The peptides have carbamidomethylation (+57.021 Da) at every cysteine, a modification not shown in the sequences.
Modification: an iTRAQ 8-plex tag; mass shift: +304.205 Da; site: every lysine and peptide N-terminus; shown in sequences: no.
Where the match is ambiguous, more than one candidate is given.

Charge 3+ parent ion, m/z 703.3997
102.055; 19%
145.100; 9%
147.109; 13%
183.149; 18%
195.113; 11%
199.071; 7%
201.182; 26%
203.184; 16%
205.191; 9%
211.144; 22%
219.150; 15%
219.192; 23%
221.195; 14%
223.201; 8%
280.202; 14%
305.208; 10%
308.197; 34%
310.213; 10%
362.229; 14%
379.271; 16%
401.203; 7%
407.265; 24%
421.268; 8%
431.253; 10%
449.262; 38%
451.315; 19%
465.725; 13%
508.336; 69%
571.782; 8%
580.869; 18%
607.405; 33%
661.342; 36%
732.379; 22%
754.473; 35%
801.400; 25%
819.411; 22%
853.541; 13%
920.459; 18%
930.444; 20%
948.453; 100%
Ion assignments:
m/z 451.315: y1
m/z 508.336: y2
m/z 607.405: y3
m/z 754.473: y4
m/z 853.541: y5
m/z 580.869: y8++
m/z 362.229: b1
m/z 449.262: b2
m/z 661.342: b4
m/z 732.379: b5
m/z 819.411: b6
m/z 948.453: b7
m/z 431.253: b2-H2O
m/z 801.400: b6-H2O
m/z 930.444: b7-H2O
m/z 421.268: a2
m/z 920.459: a7
m/z 183.149: internal PL-CO
m/z 195.113: internal PP
m/z 211.144: internal PL
m/z 308.197: internal PPL
m/z 310.213: internal PLV
m/z 407.265: internal PPLV
m/z 102.055: imm E
m/z 305.208: intact tag
ID: GSPDASEPPLVFVGK
P(correct): 99%
Modifications: only the fixed ones | Theoretical neutral mass: 2107.1775 Da | Backbone bonds with an ion: 11 of 14 | Protein match: Cytosol aminopeptidase (LAP3, A0A452DVV1) | Protein positions: 268-282 | Organism: Capra hircus | Precursor neutral mass: 2107.177 Da | Residues the ladder does not order: P3-D4, P8-L10

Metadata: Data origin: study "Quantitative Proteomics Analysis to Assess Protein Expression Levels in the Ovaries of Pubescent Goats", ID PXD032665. Origin (species): Capra hircus. Experimental condition: strain: Anhui white goat; material: ovary; itraq mix: prepubertal and pubertal ovaries. The proteins had been digested by trypsin. Tandem mass spectra were obtained on Q Exactive HF.